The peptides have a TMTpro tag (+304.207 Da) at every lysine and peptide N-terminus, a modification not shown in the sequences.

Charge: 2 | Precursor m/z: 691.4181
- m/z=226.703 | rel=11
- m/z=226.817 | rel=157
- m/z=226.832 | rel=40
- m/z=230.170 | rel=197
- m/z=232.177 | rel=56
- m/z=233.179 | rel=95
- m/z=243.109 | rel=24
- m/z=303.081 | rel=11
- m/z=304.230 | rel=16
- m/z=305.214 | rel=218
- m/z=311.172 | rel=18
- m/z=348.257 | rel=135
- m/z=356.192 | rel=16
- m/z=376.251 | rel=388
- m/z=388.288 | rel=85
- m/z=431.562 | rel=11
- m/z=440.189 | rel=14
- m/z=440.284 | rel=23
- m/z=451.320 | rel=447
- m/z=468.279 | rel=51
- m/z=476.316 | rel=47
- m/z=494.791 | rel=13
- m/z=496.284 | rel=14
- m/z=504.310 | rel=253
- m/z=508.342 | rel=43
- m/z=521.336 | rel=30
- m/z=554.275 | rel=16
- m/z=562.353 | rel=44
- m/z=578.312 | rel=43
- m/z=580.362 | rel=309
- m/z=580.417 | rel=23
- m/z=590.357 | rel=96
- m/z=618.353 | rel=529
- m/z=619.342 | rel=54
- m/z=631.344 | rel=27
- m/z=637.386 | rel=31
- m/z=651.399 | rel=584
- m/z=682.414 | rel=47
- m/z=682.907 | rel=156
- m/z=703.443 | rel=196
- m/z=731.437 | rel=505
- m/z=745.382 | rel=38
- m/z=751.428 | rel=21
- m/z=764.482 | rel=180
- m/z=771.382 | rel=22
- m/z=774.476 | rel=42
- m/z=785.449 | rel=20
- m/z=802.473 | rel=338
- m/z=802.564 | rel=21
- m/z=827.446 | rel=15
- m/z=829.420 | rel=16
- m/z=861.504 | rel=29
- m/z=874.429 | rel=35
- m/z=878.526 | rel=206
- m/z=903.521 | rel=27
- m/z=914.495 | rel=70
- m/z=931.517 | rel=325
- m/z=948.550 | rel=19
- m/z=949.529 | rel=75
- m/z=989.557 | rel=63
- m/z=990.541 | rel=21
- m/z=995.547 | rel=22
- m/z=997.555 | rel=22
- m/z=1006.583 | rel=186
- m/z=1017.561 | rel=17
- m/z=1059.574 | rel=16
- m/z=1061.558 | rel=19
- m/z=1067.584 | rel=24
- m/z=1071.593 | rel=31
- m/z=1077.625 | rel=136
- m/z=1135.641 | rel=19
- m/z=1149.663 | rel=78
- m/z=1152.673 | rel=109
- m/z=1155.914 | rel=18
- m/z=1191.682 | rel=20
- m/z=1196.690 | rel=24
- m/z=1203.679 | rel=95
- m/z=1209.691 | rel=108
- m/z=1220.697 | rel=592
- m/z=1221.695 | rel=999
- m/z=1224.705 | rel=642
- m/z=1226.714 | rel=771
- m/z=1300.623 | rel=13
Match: AQNIAEK, uncertain, 50% / AQNLAEK, uncertain, 50%
These differ only by I and L, which have the same mass.
Measured neutral mass: 1380.822 Da
Fragment assignments for the leading candidate: 451.320 y1, 580.362 y2, 651.399 y3, 764.482 y4, 878.526 y5, 1006.583 y6, 376.251 b1, 504.310 b2, 618.353 b3, 731.437 b4, 802.473 b5, 931.517 b6, 562.353 y2-18, 861.504 y5-17, 989.557 y6-17, 494.791 y6-18^2+, 785.449 b5-17, 914.495 b6-17, 348.257 a1, 476.316 a2, 590.357 a3, 703.443 a4, 774.476 a5, 903.521 a6, 682.414 prec-18^2+, 682.907 prec-17^2+, 243.109 int. QN, 356.192 int. QNI, 305.214 whole tag

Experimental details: Material from Bdellovibrio bacteriovorus HD100 was analysed. The sample: strain: HD100 and K-12 MG1655; material: cell pellet; genotype: wild type; medium: Ca/HEPES buffer. The digest was prepared with trypsin. The spectra were recorded on Orbitrap Fusion Lumos.